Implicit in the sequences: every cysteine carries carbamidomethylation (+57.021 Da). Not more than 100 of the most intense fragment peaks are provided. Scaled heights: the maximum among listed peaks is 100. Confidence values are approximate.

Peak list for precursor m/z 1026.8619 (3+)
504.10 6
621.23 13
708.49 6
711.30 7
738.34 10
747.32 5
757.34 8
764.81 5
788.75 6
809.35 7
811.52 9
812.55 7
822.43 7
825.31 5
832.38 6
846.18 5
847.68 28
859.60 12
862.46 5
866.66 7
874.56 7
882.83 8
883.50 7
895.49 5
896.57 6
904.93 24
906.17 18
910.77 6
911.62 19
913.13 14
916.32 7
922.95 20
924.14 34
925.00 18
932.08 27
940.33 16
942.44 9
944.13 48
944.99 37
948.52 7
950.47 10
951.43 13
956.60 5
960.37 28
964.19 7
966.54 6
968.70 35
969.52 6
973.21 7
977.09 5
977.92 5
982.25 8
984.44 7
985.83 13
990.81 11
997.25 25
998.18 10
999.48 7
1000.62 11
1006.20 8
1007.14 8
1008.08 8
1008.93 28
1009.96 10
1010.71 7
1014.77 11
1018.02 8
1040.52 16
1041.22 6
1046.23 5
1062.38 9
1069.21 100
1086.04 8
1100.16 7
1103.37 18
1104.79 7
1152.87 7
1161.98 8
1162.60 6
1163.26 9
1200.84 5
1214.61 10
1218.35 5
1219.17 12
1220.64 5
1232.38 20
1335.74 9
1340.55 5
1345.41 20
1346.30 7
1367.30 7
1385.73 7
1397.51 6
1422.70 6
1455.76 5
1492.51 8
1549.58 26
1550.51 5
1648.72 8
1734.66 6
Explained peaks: y9 874.56 | y20++ 847.68 | y22++ 911.62 | y23++ 940.33 | y24++ 968.70 | y25++ 997.25 | y26++ 1040.52 | y27++ 1069.21 | b9 942.44 | b10 999.48 | b16 1385.73 | b27++ 1103.37 | y11-H2O 984.44 | b7-H2O 738.34 | y14++ or y23-H2O+++ 621.23
Match: SVDDLILSVGSGGGGAPAAAAAAPAAGGAAAAEEKK (0.90)
Formula: C130H216N38O48
Monoisotopic mass: 3077.5629 Da
Precursor error: +0.3 ppm
Intensity explained: 27%
Bonds covered: 8 of 35
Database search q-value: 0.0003

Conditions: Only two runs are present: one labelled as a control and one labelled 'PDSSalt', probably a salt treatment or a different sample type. Proteolysis was carried out with trypsin. Fragmentation by CID. Low-resolution MS/MS; allow 0.5 m/z on fragment masses.